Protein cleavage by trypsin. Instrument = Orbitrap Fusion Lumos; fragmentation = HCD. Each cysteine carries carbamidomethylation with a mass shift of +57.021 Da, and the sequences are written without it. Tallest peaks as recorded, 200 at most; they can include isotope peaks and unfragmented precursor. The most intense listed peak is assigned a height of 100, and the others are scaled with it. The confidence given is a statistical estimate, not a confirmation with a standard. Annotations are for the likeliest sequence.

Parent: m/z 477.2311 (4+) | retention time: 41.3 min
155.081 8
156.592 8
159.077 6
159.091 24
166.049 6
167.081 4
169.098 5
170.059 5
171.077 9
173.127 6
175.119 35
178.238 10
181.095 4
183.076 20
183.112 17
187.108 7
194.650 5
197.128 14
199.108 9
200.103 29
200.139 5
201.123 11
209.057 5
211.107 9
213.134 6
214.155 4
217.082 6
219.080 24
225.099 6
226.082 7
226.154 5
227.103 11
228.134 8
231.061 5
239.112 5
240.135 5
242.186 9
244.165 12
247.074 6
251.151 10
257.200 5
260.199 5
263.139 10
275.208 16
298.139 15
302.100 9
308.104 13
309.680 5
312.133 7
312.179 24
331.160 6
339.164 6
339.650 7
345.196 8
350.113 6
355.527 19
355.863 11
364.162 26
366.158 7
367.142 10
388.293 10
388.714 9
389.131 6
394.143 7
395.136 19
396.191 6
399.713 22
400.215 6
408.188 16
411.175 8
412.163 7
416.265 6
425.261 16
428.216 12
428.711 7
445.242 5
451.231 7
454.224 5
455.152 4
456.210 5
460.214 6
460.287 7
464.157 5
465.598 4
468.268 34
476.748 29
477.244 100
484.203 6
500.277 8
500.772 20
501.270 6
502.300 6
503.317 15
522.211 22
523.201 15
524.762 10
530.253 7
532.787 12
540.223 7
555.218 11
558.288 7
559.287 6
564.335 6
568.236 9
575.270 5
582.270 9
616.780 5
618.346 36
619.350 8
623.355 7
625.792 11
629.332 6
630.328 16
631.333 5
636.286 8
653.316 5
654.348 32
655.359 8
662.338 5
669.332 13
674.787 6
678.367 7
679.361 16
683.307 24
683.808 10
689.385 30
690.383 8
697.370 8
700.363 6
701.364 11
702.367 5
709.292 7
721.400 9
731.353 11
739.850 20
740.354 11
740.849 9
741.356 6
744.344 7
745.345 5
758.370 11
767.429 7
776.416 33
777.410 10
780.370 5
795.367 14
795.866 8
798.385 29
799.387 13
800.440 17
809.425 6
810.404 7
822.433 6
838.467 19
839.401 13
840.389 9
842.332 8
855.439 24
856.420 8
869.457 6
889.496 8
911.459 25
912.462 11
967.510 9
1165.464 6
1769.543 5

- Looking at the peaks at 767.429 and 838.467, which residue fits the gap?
  The gap comes to 71.038. The residue that fits is alanine (A), residue mass 71.037.

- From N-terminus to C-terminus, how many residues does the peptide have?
  Residue count: 17.

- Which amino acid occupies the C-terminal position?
  Arginine, symbol R.

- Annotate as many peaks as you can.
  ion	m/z
y1	175.119
y4	468.268
y5	654.348
y2	312.179
imm. W	159.091
y7	838.467
y9 3+	355.527
y9 2+	532.787
y9 3+ isotope	355.863
b5	555.218
y8	967.510
b8	842.332
y2 2+	156.592
y6	767.429
b7-H2O	709.292
y12 3+	451.231
b3	312.133

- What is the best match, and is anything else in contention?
  1) SSHQDATDPEALWGVHR (0.90)
2) AQVQLDSDHLEEDIHR via the M+1 peak (0.05)
More than one peptide fits the precursor and some of the fragments.

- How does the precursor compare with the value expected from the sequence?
  Since the calculated m/z is 477.2264, the error works out to +9.8 ppm.

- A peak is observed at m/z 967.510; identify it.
  m/z 967.510 is assigned as y8, that is, the last 8 residues (EALWGVHR), charge 1+.

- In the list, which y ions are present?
  y1, y2, y4, y5, y6, y7, y8, y9 and y12.

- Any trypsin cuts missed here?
  Count: 0.